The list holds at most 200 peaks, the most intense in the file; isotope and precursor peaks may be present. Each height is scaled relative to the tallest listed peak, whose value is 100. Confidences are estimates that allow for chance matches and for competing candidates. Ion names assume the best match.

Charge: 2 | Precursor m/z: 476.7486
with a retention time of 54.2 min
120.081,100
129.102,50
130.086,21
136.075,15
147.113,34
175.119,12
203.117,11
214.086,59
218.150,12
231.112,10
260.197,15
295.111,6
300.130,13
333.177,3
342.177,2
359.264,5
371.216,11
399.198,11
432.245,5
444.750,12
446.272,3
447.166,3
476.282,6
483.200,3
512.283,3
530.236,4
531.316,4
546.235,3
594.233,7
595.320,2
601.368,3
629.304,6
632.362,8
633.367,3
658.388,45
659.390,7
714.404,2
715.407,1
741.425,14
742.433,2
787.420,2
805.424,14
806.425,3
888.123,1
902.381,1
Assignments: immonium F at 120.081; y1-18 at 129.102; y1-17 at 130.086; y1 at 147.113; b2-64 at 231.112; y2 at 260.197; b2 at 295.111; internal-GNQ at 300.130; internal-NQV at 342.177; y3 at 359.264; internal-GNQV at 399.198; precursor-64(2+) at 444.750; internal-M[+15.9949]GNQ at 447.166; b5-64 at 530.236; b5 at 594.233; y5 at 601.368; b6-64 at 629.304; y6 at 658.388; y6 iso1 at 659.390; y7-64 at 741.425; y7-64 iso1 at 742.433; y7 at 805.424; y7 iso1 at 806.425
Match: FM[+15.9949]GNQVLK
Reliability: 0.99
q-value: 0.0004
Precursor neutral mass: 951.483 Da
Peptide ends: one end was not made by the enzyme
Order taken from the database: N4-Q5

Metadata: Taxonomy: Homo sapiens. Recorded for this sample: strain: MDA-MB-231; material: cell lysate; extract: RNA pull-down with biotinylated antisense probe, on-bead tryptic digest. Protein digestion was performed with trypsin. Peptides were fragmented with HCD and the spectra were recorded on Orbitrap Exploris 480.